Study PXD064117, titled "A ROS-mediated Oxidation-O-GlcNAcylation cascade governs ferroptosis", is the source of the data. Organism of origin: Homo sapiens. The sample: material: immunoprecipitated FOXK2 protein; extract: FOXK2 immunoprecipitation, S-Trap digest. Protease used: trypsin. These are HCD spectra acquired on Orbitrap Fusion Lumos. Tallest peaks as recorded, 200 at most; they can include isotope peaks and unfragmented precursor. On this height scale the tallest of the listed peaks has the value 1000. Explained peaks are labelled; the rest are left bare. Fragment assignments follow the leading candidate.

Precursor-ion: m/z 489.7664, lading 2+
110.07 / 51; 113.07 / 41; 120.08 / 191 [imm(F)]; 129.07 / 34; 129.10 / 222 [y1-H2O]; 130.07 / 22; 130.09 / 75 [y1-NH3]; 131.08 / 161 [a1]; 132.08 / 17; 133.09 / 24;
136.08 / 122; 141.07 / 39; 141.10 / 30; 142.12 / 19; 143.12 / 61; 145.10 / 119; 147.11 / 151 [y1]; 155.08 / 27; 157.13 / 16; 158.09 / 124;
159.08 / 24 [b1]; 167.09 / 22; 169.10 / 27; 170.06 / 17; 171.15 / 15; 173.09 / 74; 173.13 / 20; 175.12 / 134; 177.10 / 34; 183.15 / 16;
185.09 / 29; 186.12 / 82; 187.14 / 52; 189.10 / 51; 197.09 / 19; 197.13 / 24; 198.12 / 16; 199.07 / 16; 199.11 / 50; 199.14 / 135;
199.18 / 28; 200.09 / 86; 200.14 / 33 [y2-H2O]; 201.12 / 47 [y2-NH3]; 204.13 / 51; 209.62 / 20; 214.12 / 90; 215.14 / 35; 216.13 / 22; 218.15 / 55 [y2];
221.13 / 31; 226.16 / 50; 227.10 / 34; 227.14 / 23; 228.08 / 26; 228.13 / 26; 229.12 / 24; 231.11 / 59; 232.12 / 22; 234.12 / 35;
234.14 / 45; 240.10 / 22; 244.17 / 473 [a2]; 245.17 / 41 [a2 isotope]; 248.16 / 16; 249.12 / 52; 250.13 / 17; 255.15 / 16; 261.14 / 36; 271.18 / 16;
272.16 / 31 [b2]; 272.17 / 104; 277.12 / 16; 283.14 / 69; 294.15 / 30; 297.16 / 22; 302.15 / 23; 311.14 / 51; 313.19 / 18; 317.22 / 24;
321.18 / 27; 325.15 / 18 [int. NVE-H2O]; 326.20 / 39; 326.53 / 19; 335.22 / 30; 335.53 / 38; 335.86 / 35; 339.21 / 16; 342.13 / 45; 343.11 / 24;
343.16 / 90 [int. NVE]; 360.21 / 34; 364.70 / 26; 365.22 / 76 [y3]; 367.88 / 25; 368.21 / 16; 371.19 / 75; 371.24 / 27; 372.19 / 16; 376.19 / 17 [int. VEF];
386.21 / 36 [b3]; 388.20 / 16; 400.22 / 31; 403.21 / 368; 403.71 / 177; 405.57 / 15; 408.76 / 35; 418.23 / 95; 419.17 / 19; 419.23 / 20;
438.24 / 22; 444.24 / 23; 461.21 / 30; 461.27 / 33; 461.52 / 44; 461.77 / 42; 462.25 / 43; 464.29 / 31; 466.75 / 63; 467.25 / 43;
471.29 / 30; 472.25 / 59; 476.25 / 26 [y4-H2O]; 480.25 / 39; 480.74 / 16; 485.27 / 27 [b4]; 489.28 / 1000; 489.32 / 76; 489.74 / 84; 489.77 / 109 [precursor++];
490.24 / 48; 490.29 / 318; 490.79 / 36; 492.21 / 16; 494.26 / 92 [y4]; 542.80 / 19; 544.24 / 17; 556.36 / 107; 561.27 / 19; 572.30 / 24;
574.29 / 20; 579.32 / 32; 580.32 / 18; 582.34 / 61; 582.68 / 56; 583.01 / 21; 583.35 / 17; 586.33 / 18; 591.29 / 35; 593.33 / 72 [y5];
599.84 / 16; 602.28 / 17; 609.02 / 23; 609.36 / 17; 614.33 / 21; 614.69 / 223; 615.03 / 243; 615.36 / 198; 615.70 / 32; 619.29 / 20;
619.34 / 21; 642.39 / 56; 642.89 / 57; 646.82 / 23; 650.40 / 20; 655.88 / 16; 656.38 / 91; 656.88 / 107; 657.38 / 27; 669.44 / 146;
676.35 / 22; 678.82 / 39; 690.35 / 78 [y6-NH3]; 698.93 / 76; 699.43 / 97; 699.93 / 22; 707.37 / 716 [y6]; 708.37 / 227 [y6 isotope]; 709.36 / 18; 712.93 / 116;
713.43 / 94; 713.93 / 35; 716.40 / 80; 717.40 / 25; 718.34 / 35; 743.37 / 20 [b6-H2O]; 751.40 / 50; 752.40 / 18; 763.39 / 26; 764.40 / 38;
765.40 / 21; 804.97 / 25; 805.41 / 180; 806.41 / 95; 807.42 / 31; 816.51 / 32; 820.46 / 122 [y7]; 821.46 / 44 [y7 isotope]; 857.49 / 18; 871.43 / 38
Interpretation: (+57.02)-TINVEFAK
ID confidence: moderate, 80%
Other possibilities: anything else, very weak, 20%
Precursor neutral mass: 977.518 Da